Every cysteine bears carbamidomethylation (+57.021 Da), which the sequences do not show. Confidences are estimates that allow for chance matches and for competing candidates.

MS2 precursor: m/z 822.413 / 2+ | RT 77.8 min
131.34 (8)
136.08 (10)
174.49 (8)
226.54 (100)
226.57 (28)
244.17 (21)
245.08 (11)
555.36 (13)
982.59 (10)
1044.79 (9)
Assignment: EDMESAAEILPTIPK
Estimated probability: 60%
Close rivals: another sequence or form 40%
Measured neutral mass: 1642.811 Da
Peaks accounted for:
244.17,y(2)
555.36,y(5)
245.08,b(2)

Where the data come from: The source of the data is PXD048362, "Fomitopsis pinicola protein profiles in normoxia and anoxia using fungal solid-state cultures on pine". Derived from Fomitopsis pinicola. Cleavage enzyme: trypsin. Instrument for these spectra: Orbitrap Exploris 480.